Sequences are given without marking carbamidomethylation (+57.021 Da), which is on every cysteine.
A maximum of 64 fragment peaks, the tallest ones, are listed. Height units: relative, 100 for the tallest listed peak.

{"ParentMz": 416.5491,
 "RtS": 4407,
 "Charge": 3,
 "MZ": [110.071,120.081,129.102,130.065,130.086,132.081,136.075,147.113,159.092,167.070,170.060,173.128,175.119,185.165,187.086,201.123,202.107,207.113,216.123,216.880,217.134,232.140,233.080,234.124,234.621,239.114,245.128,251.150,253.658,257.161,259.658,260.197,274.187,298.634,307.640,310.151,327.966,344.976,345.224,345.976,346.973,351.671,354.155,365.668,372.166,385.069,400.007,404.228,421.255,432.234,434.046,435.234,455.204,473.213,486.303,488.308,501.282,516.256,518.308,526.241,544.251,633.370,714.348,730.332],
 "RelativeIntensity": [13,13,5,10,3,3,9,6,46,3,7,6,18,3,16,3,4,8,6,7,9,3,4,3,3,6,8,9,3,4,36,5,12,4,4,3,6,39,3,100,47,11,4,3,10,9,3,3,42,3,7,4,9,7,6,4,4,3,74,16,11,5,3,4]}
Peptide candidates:
* AYHTAWPFVR, 99%
PTMs: none; Elemental formula: C61H82N16O13; Monoisotopic mass: 1246.6247 Da; Explained intensity: 50%; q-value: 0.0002; Neutral mass: 1246.625 Da; Residues the ladder does not order: A1-H3
Matched peaks: 518.308 = y4, 159.092 = imm W, 421.255 = y3, 259.658 = y4 2+, 175.119 = y1, 526.241 = b5-H2O, 120.081 = imm F, 110.071 = imm H, 274.187 = y2, 544.251 = b5, 372.166 = b3, 136.075 = imm Y, 455.204 = b4-H2O, 217.134 = PF-CO internal, 245.128 = PF internal, 207.113 = a2, 473.213 = b4, 239.114 = HT internal, 501.282 = y4-NH3, 257.161 = y2-NH3, 354.155 = b3-H2O, 730.332 = b6, 516.256 = a5, 310.151 = HTA internal, 365.668 = b6 2+, 404.228 = y3-NH3

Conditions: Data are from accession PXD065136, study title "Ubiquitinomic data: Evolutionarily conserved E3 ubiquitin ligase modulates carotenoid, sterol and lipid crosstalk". Organism(s): Phaffia rhodozyma. Recorded for this sample: strain: CBS 6938; genotype: wild type; material: cells; time: 12 h culture; extract: K-ε-GG ubiquitin remnant peptide enrichment. enzyme=trypsin. Spectra from Q Exactive HF-X, fragmentation method HCD.